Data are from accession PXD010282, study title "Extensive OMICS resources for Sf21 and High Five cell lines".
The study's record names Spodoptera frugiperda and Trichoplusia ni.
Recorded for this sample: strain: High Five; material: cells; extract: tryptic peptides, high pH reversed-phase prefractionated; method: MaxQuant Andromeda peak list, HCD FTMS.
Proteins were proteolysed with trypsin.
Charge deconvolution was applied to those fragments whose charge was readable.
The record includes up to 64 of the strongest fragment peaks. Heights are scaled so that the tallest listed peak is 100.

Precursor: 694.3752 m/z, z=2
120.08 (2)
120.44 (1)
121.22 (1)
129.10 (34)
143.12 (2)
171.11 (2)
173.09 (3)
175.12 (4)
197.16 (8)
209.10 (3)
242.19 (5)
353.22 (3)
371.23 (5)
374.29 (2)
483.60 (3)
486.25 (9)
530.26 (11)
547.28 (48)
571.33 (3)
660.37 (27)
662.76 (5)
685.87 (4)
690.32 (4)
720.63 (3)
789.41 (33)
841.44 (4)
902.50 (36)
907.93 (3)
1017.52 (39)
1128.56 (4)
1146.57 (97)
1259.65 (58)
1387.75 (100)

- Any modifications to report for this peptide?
  No, none.

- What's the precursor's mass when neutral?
  It comes to 1386.736 Da, via (m/z − 1.00728) × 2.

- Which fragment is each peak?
  175.12 y1 +R | 547.28 y5 | 660.37 y6 +L | 789.41 y7 +E | 902.50 y8 +L | 1017.52 y9 +D | 1146.57 y10 +E | 1259.65 y11 +L | 242.19 b2 +KL | 371.23 b3 +E | 486.25 b4 +D | 530.26 y5-NH3 | 1128.56 y10-H2O | 353.22 b3-H2O | 685.87 parent-NH3(2+) | 1387.75 parent

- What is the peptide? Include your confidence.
  KLEDLELPSTSR, 0.99

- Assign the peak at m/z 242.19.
  The ion b2 gives the peak at m/z 242.19; it corresponds to the first 2 residues (KL), charge 1+.

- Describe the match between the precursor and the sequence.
  Against the calculated m/z of 694.3750, the error is +0.3 ppm.

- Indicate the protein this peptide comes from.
  Uncharacterized protein LOC113493835 (LOC113493835, A0A7E5VHI4, Trichoplusia ni), residues 137 to 148.

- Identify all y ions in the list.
  y1, y5, y6, y7, y8, y9, y10 and y11.